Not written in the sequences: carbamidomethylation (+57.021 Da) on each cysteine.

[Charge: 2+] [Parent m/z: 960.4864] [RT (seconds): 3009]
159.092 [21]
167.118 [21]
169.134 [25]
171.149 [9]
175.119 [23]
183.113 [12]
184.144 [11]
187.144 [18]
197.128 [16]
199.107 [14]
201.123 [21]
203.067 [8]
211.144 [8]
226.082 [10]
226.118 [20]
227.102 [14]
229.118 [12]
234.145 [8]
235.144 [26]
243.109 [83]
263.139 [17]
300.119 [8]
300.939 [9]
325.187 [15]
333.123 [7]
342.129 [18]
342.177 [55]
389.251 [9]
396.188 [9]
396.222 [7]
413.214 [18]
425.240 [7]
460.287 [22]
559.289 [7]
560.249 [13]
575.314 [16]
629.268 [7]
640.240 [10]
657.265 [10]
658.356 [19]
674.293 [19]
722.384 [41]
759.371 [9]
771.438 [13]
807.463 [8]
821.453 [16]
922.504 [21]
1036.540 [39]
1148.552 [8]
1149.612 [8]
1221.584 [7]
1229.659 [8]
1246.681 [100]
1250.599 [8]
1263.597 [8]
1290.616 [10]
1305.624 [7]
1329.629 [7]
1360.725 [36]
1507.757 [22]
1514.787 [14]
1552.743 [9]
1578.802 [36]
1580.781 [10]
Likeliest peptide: NQVAM(+15.99)NPINTVFDAK(+86.04)R, highly likely, 90%
Modified residues: oxidation on M5 and hydroxyisobutyrylation on K15 | Monoisotopic mass: 1918.9571 Da | Explained intensity: 61% | Bond coverage: 13 of 15
Fragment ions:
y(1) 175.119
internal-TV-18 183.113
internal-TV 201.123
internal-PI 211.144
b(2)-17 226.082
b(2) 243.109
internal-NPI 325.187
internal-AM(+15.99)N 333.123
b(3) 342.177
y(2) 389.251
b(4)-17 396.188
b(4) 413.214
y(3) 460.287
b(5) 560.249
y(4) 575.314
b(6)-17 657.265
b(6) 674.293
y(5) 722.384
y(6) 821.453
y(7) 922.504
y(8) 1036.540
y(10)-17 1229.659
y(10) 1246.681
y(11) 1360.725
y(12) 1507.757
y(13)-64 1514.787
y(13) 1578.802

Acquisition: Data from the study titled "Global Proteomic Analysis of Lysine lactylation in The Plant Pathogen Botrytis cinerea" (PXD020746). Sample conditions: organism: Botrytis cinerea; strain: B05.10; material: mycelium; genotype: wild type; medium: YEPD; extract: anti-lactyllysine enriched tryptic peptides. The digestion used trypsin. Recorded with HCD fragmentation (instrument: Q Exactive HF).